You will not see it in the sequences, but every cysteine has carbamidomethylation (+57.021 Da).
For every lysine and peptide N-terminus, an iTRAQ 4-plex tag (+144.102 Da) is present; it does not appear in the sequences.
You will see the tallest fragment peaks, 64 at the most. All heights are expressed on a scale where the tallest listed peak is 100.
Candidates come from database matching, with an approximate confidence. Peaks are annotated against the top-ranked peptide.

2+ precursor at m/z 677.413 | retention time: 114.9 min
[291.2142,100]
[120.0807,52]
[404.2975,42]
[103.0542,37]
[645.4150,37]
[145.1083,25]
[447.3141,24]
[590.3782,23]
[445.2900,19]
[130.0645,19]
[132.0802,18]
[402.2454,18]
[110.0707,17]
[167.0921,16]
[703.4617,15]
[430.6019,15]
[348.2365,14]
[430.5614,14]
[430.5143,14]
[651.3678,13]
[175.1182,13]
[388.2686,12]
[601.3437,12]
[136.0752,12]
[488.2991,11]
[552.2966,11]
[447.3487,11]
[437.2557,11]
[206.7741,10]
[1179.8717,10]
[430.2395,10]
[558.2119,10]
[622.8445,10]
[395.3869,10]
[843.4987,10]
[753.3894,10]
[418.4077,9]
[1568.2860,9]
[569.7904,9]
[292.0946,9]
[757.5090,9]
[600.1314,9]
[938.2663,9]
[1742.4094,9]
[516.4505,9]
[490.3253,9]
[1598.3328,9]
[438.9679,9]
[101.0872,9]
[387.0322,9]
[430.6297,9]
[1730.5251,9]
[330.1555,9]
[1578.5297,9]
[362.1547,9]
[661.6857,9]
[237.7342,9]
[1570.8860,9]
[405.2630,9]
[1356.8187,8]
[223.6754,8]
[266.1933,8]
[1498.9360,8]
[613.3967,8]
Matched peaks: 120.0807: immonium F, 145.1083: tag ion, 291.2142: y1, 404.2975: y2, 405.2630: b2, 488.2991: b3-CH4SO, 552.2966: b3, 590.3782: y3, 645.4150: parent-CH4SO^2+, 651.3678: b4, 703.4617: y4
Best hit: LFM(+15.99)VLWLK (very strong, 99%)
Modifications: oxidation on M3 | Chemical formula: C62[13C]6H108N12[15N]2O12S | Calculated mass: 1352.8134 Da | Bond coverage: 6 of 7 | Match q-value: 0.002 | Protein: Chloride intracellular channel protein 1 (CLIC1, O00299) | Protein positions: 30-37 | Species: Homo sapiens | Precursor neutral mass: 1352.811 Da | Order taken from the database: L1-F2

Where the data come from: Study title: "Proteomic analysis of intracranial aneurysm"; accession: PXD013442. Source species: Homo sapiens. Recorded for this sample: material: brain vessel tissue; groups in itraq mix: control and three intracranial aneurysm subgroups (pooled). Proteins were proteolysed with trypsin. Spectra from LTQ Orbitrap, fragmentation method HCD.